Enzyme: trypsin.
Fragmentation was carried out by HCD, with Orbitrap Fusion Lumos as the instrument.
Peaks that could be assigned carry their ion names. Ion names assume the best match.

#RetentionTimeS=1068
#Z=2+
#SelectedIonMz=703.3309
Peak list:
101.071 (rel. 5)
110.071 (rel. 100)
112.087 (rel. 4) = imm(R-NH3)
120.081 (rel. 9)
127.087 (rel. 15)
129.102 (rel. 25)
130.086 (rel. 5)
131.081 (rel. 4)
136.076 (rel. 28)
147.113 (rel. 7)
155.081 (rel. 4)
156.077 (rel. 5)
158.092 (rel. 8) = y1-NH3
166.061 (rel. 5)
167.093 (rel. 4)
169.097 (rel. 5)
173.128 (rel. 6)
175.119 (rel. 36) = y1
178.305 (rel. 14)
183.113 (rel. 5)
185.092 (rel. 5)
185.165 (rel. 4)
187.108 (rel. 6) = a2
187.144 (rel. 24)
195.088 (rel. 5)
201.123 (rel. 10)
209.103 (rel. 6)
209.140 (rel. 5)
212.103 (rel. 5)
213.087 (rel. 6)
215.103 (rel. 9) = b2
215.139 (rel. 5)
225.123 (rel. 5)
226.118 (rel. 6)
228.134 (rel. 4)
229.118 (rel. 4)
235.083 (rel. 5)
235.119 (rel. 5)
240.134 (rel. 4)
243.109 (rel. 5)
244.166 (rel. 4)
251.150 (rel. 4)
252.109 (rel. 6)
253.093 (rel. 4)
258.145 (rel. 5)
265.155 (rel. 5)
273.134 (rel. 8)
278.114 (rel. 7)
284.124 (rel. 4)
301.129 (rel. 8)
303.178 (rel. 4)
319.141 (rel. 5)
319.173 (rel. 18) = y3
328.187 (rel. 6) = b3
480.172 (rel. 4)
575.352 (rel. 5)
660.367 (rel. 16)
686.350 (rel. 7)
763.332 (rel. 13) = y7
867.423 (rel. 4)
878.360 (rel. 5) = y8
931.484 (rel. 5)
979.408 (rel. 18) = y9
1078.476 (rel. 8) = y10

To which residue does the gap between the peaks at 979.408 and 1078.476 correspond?
Delta = 99.068; match: valine (V) (residue mass 99.068).

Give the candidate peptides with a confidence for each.
  VDIVTDNTNDGSR, 99%

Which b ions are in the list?
b2 and b3.

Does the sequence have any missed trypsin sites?
No, none.